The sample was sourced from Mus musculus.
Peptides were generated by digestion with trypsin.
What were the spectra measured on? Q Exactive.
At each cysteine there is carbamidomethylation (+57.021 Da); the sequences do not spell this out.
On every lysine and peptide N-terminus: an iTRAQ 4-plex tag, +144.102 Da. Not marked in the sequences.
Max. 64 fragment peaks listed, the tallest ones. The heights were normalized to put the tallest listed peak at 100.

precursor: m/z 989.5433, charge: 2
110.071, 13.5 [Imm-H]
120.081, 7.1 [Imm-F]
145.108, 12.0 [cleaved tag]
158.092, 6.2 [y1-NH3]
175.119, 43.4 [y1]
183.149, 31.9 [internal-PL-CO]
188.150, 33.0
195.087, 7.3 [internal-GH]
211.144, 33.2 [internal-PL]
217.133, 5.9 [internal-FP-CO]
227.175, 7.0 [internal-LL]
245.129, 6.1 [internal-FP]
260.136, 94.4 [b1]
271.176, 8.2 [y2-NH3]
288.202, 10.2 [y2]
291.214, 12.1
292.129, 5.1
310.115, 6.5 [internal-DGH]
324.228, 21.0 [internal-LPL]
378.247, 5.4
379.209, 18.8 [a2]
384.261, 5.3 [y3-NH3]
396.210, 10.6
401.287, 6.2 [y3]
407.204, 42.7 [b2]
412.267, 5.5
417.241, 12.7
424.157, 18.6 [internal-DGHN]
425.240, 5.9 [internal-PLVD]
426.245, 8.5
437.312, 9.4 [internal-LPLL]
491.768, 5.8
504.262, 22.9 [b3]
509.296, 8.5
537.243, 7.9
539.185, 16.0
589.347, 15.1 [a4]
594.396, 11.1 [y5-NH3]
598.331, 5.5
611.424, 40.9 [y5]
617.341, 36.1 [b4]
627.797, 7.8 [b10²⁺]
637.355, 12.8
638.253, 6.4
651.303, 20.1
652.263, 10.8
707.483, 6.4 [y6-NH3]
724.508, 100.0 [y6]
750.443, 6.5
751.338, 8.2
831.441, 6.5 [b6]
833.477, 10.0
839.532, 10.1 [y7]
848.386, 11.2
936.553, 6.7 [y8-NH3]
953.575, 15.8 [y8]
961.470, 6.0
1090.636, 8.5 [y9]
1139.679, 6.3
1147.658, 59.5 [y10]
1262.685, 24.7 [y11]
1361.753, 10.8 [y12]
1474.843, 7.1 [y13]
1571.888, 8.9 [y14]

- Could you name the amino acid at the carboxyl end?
  R (arginine).

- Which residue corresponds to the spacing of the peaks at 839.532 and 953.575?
  Subtraction gives 114.043, which matches the residue mass of asparagine (N) (114.043).

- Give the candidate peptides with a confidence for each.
  #1 DFPLVDGHNDLPLLLR - 99%

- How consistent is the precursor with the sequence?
  Taking 989.5475 as the calculated m/z, the error equals -4.3 ppm.

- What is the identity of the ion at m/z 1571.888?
  The peak at m/z 1571.888 belongs to y14, i.e. the last 14 residues (PLVDGHNDLPLLLR), charge 1+.

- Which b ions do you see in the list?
  b1, b2, b3, b4, b6 and b10.

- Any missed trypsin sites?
  Missed sites: 0.